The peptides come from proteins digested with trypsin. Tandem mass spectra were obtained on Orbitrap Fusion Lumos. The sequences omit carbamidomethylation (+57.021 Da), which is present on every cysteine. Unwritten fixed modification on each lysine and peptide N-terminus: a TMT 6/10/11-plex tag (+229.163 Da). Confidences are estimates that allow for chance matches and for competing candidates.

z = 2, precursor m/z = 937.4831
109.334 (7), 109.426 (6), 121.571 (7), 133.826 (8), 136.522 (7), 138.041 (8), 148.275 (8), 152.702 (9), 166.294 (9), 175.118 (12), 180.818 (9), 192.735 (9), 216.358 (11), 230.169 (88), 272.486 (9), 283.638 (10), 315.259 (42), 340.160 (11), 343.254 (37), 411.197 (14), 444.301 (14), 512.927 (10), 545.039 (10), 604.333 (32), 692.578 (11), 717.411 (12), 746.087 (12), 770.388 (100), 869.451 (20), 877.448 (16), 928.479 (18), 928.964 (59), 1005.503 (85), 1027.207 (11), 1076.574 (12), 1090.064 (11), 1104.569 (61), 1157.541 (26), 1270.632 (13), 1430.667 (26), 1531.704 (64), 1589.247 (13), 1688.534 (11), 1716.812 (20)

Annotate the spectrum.
175.12: y1, 770.39: y7, 869.45: y8, 1157.54: y10, 1270.63: y11, 1430.67: y12, 1531.70: y13, 343.25: b1, 444.30: b2, 604.33: b3, 717.41: b4, 877.45: b5, 1005.50: b6, 1104.57: b7, 315.26: a1, 1076.57: a7, 928.48: parent-H2O 2+, 928.96: parent-NH3 2+, 340.16: internal PQN, 411.20: internal PQNA, 230.17: tag ion

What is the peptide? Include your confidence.
ITCLCQVPQNAANR (prob. 99%)

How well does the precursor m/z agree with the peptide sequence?
Calculated m/z: 937.4823; error: +0.8 ppm.

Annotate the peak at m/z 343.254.
The annotation at m/z 343.254 is b1, which stands for the first residue (I), charge 1+.

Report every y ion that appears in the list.
y1, y7, y8, y10, y11, y12 and y13.

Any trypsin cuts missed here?
No missed sites.